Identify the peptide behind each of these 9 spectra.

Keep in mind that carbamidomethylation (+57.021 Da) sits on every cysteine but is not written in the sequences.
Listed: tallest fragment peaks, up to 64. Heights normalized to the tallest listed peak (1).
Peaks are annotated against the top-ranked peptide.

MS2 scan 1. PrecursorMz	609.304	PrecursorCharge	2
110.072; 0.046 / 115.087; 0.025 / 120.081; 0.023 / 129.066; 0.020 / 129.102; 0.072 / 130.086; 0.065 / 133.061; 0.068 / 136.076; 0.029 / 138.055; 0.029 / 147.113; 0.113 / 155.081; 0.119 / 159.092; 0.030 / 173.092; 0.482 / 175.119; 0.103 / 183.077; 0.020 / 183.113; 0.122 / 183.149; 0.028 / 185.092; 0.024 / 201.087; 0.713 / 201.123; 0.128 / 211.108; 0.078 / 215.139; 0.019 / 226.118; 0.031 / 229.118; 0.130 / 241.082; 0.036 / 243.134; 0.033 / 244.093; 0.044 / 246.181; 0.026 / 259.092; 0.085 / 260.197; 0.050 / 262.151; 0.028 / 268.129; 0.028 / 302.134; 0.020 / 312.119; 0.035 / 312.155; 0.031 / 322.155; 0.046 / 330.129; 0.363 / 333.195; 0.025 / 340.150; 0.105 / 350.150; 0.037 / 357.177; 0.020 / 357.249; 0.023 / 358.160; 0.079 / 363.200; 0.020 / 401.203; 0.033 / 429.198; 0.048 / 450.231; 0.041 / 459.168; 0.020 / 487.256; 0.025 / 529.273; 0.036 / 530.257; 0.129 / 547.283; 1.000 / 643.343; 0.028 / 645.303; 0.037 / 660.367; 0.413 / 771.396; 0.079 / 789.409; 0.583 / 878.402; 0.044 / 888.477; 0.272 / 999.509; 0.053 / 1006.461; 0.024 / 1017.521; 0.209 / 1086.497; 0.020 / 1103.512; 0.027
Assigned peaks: y1 (175.119), y2 (262.151), y3 (363.200), y4 (450.231), y5 (547.283), y6 (660.367), y7 (789.409), y8 (888.477), y9 (1017.521), b2 (201.087), b3 (330.129), b4 (429.198), y5-H2O (529.273), y5-NH3 (530.257), y6-NH3 (643.343), y7-H2O (771.396), y9-H2O (999.509), b2-H2O (183.077), b3-H2O (312.119), a2 (173.092), a3 (302.134), a4 (401.203), internal PS (185.092), internal EV-CO (201.123), internal EV-H2O (211.108), internal EL-CO (215.139), internal EV (229.118), internal EE-H2O (241.082), internal EL (243.134), internal EE (259.092), internal EEV-H2O (340.150), internal EEV (358.160)
Proposed peptide: AEEVELPSTSR - firm, 99%
Mods: none; Share of listed intensity explained: 80%; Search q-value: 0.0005; Order not fixed by the main ion series: A1-E2

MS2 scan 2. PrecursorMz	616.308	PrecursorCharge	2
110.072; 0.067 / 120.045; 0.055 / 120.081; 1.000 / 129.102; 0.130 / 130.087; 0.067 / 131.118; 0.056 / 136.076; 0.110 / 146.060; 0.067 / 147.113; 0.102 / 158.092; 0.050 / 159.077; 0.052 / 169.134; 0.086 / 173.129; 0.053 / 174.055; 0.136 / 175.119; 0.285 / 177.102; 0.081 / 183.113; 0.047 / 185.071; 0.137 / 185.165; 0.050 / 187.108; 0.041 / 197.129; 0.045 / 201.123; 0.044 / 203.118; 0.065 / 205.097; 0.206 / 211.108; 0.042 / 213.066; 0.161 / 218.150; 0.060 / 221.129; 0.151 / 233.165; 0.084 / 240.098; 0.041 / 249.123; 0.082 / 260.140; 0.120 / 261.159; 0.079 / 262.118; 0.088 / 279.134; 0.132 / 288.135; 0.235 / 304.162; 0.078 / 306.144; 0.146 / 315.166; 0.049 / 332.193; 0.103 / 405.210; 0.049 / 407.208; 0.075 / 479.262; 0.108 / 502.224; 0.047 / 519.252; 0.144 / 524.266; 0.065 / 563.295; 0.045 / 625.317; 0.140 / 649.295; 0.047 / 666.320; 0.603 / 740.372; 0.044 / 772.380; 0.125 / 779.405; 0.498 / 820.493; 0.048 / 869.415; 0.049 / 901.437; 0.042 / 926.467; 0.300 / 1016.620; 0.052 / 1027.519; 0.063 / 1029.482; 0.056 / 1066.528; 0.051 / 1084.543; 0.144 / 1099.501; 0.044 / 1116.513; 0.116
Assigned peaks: y1 (175.119), y2 (304.162), y3 (405.210), y4 (519.252), y5 (666.320), y6 (779.405), y7 (926.467), y8 (1027.519), y9 (1084.543), b2 (205.097), b3 (306.144), y1-NH3 (158.092), y4-NH3 (502.224), y5-NH3 (649.295), y9-H2O (1066.528), b3-H2O (288.135), a2 (177.102), internal GT (159.077), internal TF-CO (221.129), internal FL-CO (233.165), internal TF (249.123), internal FL (261.159), internal FN (262.118), imm F (120.081)
Proposed peptide: FGTFLFNTER - firm, 99%
Mods: none; Share of listed intensity explained: 60%; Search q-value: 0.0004; Order not fixed by the main ion series: none

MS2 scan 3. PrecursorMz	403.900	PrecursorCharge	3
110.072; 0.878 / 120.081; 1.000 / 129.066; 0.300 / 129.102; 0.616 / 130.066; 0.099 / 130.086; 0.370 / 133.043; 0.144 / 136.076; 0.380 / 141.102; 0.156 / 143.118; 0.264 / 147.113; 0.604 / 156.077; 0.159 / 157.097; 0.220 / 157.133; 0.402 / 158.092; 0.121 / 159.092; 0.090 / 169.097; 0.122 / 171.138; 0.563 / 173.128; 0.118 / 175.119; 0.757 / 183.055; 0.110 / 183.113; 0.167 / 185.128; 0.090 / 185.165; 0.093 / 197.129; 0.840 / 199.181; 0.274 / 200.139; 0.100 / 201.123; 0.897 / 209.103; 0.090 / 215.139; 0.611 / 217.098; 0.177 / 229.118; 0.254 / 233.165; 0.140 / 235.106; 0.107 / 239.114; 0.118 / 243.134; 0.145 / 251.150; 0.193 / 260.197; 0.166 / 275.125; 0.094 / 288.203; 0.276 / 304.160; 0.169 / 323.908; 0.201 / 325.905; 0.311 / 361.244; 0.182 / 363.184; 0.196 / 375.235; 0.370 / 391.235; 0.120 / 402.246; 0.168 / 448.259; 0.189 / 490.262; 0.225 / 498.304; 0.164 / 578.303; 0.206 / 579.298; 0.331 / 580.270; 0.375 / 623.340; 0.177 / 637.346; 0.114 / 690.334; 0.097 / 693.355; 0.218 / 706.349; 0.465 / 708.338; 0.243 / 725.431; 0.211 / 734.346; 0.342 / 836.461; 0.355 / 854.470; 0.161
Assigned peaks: y1 (147.113), y2 (260.197), y3 (361.244), y4 (498.304), y6 (725.431), y7 (854.470), b2 (243.134), y1-H2O (129.102), y1-NH3 (130.086), y7-H2O (836.461), a2 (215.139), imm H (110.072)
Proposed peptide: EIIENLHTLK - firm, 99%
Mods: none; Share of listed intensity explained: 25%; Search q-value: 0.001; Order not fixed by the main ion series: E1-I2, N5-L6

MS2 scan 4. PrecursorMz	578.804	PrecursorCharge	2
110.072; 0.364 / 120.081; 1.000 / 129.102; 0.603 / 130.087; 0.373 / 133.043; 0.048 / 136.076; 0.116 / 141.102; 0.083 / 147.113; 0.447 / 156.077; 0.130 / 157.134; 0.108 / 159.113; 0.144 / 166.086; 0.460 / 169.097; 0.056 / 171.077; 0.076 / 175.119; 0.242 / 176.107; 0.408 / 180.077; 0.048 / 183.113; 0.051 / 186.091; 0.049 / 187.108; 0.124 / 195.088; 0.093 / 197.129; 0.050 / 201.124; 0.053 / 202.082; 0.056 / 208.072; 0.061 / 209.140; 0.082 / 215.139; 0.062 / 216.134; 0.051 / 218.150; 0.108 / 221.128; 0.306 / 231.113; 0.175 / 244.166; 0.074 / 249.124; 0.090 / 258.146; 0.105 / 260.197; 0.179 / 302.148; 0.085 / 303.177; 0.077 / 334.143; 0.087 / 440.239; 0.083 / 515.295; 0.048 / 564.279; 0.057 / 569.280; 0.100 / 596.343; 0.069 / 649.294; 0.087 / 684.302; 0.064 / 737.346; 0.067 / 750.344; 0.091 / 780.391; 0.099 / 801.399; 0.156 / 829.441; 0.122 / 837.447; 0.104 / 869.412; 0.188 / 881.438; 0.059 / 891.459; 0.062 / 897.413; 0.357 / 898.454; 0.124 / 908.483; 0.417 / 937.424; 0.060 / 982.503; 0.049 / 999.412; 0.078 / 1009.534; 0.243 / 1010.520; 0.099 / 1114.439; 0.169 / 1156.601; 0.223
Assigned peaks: y1 (147.113), y2 (260.197), y6 (837.447), y7 (908.483), y8 (1009.534), b2 (249.124), b7 (897.413), y1-H2O (129.102), y1-NH3 (130.087), y7-NH3 (891.459), b2-H2O (231.113), b3-H2O (302.148), a2 (221.128), a7 (869.412), parent (1156.601), imm F (120.081), imm Y (136.076)
Proposed peptide: FTAYREELK - firm, 99%
Mods: none; Share of listed intensity explained: 50%; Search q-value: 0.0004; Order not fixed by the main ion series: Y4-E7

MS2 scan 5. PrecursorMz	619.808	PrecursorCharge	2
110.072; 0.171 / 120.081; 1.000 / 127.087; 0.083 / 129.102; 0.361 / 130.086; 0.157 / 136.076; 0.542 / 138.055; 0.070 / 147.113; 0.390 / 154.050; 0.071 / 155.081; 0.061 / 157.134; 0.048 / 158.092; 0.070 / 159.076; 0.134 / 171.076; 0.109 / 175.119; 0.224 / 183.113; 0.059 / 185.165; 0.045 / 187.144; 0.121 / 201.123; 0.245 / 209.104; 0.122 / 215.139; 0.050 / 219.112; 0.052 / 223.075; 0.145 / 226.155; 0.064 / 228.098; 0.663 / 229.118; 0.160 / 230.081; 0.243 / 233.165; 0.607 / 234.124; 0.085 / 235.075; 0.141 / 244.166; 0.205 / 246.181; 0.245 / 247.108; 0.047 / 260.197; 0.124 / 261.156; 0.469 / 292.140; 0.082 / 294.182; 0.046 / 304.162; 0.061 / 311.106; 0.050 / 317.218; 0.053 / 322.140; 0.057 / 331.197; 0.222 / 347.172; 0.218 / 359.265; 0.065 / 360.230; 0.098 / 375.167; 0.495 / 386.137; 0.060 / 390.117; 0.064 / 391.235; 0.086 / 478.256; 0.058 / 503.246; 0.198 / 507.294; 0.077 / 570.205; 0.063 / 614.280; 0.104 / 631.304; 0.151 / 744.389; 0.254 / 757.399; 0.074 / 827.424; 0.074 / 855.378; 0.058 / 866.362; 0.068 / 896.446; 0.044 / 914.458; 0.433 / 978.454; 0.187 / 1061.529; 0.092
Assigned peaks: y1 (147.113), y2 (244.166), y3 (331.197), y5 (503.246), y6 (631.304), y7 (744.389), y9 (978.454), y1-H2O (129.102), y1-NH3 (130.086), y2-H2O (226.155), y6-NH3 (614.280), y8-CH4SO (827.424), y9-CH4SO (914.458), y10-CH4SO (1061.529), a2 (233.165), imm F (120.081)
Proposed peptide: LFSM[+15.9949]LQGDSPK - firm, 99%
Mods: oxidation on M4; Share of listed intensity explained: 41%; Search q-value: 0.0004; Order not fixed by the main ion series: L1-F2, S3-M4, G7-D8

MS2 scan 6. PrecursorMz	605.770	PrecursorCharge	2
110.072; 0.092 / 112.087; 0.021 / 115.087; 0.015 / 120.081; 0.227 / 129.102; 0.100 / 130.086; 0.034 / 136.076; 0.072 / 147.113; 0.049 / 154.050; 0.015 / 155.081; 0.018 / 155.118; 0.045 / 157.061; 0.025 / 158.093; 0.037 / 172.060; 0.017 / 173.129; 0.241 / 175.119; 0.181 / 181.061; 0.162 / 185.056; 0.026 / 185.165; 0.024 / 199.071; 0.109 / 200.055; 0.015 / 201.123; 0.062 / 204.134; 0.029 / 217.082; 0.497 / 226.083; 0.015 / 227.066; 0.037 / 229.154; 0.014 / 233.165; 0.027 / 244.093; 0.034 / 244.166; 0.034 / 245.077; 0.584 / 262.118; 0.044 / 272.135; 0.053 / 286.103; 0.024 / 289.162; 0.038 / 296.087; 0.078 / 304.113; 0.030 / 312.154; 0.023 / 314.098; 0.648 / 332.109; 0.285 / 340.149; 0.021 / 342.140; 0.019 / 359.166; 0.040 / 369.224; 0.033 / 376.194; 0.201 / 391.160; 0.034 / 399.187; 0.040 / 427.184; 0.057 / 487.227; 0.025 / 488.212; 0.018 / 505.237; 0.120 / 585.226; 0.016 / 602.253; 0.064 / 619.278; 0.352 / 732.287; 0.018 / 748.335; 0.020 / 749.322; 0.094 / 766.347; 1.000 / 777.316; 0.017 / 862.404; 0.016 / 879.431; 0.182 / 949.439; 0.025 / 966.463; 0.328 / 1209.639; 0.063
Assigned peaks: y1 (175.119), y2 (289.162), y3 (376.194), y4 (505.237), y5 (619.278), y6 (766.347), y7 (879.431), y8 (966.463), b2 (245.077), b3 (332.109), y1-NH3 (158.093), y2-NH3 (272.135), y3-NH3 (359.166), y4-H2O (487.227), y4-NH3 (488.212), y5-NH3 (602.253), y6-H2O (748.335), y6-NH3 (749.322), y7-NH3 (862.404), y8-NH3 (949.439), b2-H2O (227.066), b3-H2O (314.098), b4-H2O (427.184), a2 (217.082), a3 (304.113), internal SI-CO (173.129), internal SI (201.123), internal NE-H2O (226.083), internal NE (244.093), internal FN (262.118), internal FNE (391.160), imm R-NH3 (112.087), imm F (120.081)
Proposed peptide: DESIFNESNR - firm, 99%
Mods: none; Share of listed intensity explained: 81%; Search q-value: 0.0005; Order not fixed by the main ion series: D1-E2

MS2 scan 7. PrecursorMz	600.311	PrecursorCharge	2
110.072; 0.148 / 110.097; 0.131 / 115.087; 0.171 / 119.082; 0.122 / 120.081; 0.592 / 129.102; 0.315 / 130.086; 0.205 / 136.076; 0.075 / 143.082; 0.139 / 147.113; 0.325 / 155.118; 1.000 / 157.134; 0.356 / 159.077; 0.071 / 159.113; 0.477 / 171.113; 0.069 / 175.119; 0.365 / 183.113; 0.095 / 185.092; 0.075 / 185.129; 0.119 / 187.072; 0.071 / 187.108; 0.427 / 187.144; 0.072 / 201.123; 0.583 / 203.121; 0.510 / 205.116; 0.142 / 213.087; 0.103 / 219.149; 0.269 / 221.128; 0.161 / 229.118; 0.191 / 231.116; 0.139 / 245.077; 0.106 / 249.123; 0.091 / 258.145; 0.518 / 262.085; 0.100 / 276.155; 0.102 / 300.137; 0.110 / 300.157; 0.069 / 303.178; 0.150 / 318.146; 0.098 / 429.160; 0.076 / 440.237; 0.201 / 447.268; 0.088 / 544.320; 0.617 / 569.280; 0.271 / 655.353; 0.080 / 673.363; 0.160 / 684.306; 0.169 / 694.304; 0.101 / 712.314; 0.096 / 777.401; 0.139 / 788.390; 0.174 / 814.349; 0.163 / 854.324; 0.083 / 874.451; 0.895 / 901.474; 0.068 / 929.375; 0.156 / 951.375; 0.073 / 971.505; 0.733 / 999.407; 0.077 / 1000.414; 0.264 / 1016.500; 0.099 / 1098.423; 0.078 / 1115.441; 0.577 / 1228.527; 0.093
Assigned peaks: y1 (147.113), y7 (777.401), y8 (874.451), y9 (971.505), b2 (229.118), y1-H2O (129.102), y1-NH3 (130.086), a2 (201.123)
Proposed peptide: DLPPGEETTIK - good, 90%
Mods: none; Share of listed intensity explained: 24%; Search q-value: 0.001; Order not fixed by the main ion series: D1-L2, G5-I10

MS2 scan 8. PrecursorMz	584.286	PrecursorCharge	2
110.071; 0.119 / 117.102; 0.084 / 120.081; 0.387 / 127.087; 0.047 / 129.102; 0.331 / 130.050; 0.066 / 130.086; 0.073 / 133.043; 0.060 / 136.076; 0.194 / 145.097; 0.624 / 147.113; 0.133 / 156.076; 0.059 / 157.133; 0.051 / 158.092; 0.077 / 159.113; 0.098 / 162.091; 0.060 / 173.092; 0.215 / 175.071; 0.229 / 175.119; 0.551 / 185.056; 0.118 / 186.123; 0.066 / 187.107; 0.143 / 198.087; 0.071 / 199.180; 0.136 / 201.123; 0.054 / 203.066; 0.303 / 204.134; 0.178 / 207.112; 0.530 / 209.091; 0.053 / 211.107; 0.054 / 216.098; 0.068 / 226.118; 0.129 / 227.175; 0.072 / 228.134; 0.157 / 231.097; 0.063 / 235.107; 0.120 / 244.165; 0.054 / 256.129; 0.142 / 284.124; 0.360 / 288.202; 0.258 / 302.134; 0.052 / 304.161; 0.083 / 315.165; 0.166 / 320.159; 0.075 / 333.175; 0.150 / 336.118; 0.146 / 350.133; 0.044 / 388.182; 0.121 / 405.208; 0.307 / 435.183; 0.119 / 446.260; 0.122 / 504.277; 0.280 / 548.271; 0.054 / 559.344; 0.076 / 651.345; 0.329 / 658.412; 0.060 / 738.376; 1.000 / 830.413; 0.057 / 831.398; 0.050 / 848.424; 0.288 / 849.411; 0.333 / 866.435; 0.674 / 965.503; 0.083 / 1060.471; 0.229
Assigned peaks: y1 (175.119), y2 (304.161), y3 (405.208), y4 (504.277), y5 (651.345), y6 (738.376), y7 (866.435), y8 (965.503), b2 (203.066), b3 (302.134), y1-NH3 (158.092), y3-NH3 (388.182), y7-H2O (848.424), y7-NH3 (849.411), b2-H2O (185.056), b3-H2O (284.124), a2 (175.071), internal SV-CO (159.113), internal SV (187.107), internal QS-H2O (198.087), internal VT (201.123), internal SF-CO (207.112), internal QS (216.098), internal VQ (228.134), internal TE (231.097), internal SF (235.107), internal SVQ (315.165), imm F (120.081)
Proposed peptide: DSVQSFVTER - firm, 99%
Mods: none; Share of listed intensity explained: 61%; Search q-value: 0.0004; Order not fixed by the main ion series: D1-S2

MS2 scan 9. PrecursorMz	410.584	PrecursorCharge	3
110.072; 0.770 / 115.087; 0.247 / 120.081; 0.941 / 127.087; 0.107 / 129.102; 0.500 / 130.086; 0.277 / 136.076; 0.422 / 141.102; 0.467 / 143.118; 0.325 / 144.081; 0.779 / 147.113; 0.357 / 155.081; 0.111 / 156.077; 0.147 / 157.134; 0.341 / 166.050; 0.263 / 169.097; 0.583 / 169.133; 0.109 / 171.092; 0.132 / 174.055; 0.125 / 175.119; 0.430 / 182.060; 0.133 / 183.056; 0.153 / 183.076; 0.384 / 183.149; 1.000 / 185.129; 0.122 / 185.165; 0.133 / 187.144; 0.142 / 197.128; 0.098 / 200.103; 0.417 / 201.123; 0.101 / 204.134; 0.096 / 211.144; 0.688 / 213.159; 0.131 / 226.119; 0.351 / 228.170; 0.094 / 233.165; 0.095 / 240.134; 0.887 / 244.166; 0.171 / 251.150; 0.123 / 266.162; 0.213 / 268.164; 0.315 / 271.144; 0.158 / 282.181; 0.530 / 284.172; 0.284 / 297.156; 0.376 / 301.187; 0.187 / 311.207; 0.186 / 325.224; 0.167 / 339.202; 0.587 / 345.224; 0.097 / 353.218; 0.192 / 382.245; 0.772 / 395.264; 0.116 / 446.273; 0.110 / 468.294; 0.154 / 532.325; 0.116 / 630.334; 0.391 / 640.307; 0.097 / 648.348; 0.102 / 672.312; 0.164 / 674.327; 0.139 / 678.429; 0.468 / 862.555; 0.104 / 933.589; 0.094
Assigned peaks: y1 (147.113), y2 (284.172), y4 (468.294), y6 (678.429), y8 (862.555), y9 (933.589), b2 (200.103), b3 (297.156), y1-H2O (129.102), y1-NH3 (130.086), y2-H2O (266.162), b2-NH3 (183.076), imm H (110.072)
Proposed peptide: AQPAALPLALHK - firm, 99%
Mods: none; Share of listed intensity explained: 23%; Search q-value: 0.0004; Order not fixed by the main ion series: A1-Q2, A5-L6, P7-L8, A9-L10

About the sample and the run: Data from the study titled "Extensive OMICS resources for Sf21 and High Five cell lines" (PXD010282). The study's record names Spodoptera frugiperda and Trichoplusia ni. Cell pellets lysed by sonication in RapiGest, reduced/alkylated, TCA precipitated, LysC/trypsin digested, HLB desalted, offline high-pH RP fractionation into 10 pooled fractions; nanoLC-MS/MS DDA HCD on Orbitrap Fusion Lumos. Digestion was done with trypsin. The peak lists were processed by MaxQuant, which moves fragments of known charge to their 1+ m/z.